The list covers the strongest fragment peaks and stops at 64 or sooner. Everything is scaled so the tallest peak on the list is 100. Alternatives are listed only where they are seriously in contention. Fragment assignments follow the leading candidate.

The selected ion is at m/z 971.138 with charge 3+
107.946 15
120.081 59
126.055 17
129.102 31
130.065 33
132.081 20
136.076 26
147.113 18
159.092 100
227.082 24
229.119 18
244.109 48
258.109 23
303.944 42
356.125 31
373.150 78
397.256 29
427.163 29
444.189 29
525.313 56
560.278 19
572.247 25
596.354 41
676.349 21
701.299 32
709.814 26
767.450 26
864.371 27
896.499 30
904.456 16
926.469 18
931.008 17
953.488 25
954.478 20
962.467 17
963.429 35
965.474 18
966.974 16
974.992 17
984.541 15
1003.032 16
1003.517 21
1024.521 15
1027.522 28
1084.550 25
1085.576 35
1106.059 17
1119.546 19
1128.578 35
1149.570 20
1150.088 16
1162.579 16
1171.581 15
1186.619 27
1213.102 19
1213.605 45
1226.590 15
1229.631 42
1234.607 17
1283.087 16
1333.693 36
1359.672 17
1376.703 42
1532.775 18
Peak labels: 147.113 = y1+, 397.256 = y3+, 525.313 = y5+, 596.354 = y6+, 767.450 = y7+, 896.499 = y8+, 1027.522 = y9+, 1128.578 = y10+, 1229.631 = y11+, 1376.703 = y12+, 1532.775 = y14+, 974.992 = y18++, 1024.521 = y19++, 1106.059 = y20++, 1234.607 = y23++, 244.109 = b2+, 373.150 = b3+, 444.189 = b4+, 572.247 = b6+, 701.299 = b7+, 963.429 = b9+, 129.102 = y1-H2O+, 1359.672 = y12-NH3+, 965.474 = precursor-NH3+++, 229.119 = internal VE, 258.109 = internal GEA, 120.081 = immonium F, 136.076 = immonium Y, 159.092 = immonium W
Candidate: WGEAGAEYVVESTGVFTTMEK(carb)AGAHLK
Match probability: 90%
Other candidates: n/a
PTMs: carbamylation on K21
Theoretical neutral mass: 2910.3858 Da
Share of listed intensity explained: 55%
Bonds covered: 18 of 26
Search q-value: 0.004
Measured neutral mass: 2910.392 Da
Order taken from the database: W1-G2, G5-A6, V10-T13, G14-V15, G23-A24, H25-L26

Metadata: Origin (species): Mus musculus. Experimental condition: genotype: wild type; health: healthy. Protease: trypsin. Spectra from Q Exactive HF-X, fragmentation method HCD.